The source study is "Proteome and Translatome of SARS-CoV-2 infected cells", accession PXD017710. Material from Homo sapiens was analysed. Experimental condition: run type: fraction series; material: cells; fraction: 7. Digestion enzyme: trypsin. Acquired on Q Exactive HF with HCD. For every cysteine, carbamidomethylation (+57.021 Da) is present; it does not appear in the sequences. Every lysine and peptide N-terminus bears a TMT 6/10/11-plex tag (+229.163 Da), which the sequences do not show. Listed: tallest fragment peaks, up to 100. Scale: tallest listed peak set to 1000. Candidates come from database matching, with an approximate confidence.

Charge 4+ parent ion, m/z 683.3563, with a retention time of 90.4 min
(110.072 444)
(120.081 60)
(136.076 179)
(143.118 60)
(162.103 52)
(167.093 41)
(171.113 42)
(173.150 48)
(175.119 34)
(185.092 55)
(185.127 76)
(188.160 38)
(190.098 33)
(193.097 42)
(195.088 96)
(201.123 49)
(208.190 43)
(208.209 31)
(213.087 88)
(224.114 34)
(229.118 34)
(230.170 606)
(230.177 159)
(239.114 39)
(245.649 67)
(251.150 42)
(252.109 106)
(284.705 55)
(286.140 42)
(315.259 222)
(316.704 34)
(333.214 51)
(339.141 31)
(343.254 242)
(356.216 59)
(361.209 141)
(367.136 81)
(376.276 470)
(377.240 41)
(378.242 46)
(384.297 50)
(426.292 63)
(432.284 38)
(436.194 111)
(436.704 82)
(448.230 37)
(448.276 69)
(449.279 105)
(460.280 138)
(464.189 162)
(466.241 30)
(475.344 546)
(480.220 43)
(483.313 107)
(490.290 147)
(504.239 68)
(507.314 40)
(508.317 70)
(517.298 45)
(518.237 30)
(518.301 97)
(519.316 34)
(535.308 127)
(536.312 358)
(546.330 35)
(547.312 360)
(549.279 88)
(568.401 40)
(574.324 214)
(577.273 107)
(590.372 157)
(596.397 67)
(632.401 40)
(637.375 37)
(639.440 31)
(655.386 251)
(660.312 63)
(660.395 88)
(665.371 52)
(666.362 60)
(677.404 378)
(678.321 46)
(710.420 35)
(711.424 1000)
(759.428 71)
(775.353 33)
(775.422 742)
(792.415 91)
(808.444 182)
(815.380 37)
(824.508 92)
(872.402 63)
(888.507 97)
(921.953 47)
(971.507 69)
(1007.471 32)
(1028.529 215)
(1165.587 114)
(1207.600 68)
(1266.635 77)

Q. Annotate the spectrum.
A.
Imm-H: 110.07
Imm-Y: 136.08
int. GL-CO: 143.12
int. GH-CO: 167.09
int. GL: 171.11
int. PD-CO: 185.09
int. GH: 195.09
int. LD-CO: 201.12
int. PD: 213.09
int. LD: 229.12
tag ion: 230.17
int. TH: 239.11
int. HL: 251.15
int. GGH: 252.11
int. GLD: 286.14
a1: 315.26
b1: 343.25
int. DGGH: 367.14
y1: 376.28
b2-CH4SO: 426.29
int. PDGGH: 464.19
y2: 475.34
b3-CH4SO: 483.31
b2: 490.29
a3: 519.32
b3: 547.31
int. PDGGHL: 577.27
y3: 590.37
b4-CH4SO: 596.40
a4: 632.40
b4: 660.40
y4: 677.40
b5-CH4SO: 711.42
b5: 775.42
y5: 808.44
b6-CH4SO: 824.51
b6: 888.51
y15++: 921.95
y6: 971.51
y7: 1028.53
y8: 1165.59
y9: 1266.64

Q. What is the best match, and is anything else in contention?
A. IM[+15.9949]GLDLPDGGHLTHGYMSDVK (very strong)

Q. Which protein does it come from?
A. Serine hydroxymethyltransferase, mitochondrial (SHMT2, P34897), residues 161 to 181.

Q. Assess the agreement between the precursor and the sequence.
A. The theoretical m/z is 683.3553, which gives an error of +1.4 ppm.